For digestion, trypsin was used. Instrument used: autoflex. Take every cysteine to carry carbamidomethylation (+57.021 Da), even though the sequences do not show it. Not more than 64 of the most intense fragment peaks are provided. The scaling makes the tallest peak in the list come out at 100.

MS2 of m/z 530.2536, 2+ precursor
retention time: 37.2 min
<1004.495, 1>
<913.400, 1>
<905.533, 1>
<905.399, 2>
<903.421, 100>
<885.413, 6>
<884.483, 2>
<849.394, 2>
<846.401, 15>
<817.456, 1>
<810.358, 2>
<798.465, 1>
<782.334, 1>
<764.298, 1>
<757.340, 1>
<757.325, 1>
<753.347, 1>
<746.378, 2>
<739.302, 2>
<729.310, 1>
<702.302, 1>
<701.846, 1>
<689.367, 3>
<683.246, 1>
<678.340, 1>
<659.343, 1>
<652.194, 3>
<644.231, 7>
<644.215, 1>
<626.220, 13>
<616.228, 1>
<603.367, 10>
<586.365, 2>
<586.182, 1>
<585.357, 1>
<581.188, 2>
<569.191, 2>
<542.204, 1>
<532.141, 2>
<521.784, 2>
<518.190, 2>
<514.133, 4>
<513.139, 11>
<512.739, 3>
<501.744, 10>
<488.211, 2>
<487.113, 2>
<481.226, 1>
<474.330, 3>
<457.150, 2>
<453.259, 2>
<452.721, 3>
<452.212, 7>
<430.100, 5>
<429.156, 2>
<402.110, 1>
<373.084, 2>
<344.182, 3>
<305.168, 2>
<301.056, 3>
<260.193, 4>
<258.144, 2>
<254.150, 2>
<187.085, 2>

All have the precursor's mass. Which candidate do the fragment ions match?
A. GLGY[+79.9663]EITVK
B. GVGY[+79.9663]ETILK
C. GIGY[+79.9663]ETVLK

The answer is B.

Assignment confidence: 0.99
Peak identities: 260.19: y2 | 301.06: internal GY[+79.9663] | 344.18: internal ETI | 430.10: internal GY[+79.9663]E | 452.21: y7^2+ | 457.15: b4 | 474.33: y4 | 501.74: y8^2+ | 585.36: y5-H2O | 586.18: b5 | 603.37: y5 | 846.40: y6 | 885.41: y7-H2O | 903.42: y7 | 913.40: b8